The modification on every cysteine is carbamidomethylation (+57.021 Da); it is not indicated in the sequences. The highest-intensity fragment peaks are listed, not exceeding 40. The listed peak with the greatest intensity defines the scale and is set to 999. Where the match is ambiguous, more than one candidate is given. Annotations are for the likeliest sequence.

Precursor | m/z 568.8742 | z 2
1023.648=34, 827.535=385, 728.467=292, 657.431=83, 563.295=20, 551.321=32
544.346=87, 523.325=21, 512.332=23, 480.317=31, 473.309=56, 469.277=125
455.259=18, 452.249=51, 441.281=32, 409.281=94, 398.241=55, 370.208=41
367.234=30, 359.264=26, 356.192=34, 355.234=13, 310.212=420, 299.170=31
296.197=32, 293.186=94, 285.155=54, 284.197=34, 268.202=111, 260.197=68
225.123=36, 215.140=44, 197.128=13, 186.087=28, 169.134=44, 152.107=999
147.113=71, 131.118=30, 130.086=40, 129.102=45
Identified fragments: y(1) = 147.113, y(2) = 260.197, y(3) = 359.264, y(4) = 473.309, y(5) = 544.346, y(6) = 657.431, y(7) = 728.467, y(8) = 827.535, y(9) = 1023.648, y(9)(2+) = 512.332, b(2) = 310.212, b(3) = 409.281, b(4) = 480.317, y(1)-18 = 129.102, y(1)-17 = 130.086, b(2)-17 = 293.186, int AN = 186.087, int K(cr)V-28 = 268.202, int VAI = 284.197, int ANV = 285.155, int K(cr)V = 296.197, int IAN = 299.170, int VAIA = 355.234, int K(cr)VA = 367.234, int AIAN = 370.208, int IANV = 398.241
Peptide matches:
  LK(cr)VAIANVLK (confidence 0.99)
Mods: crotonylation on K2
Molecular formula: C54H97N13O13
Precursor error: +0.8 ppm
Bond coverage: 9 of 9
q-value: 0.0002
Species: Escherichia coli
Neutral mass: 1135.734 Da
Residues the ladder does not order: none

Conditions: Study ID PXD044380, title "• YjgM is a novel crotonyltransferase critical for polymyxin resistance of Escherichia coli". The sample was sourced from Escherichia coli. Sample conditions: material: whole-cell protein; genotype: wild type; extract: crotonyl-lysine peptide enrichment. Cleaved with trypsin. Mass spectrometer: Q Exactive. Fragmentation method: HCD.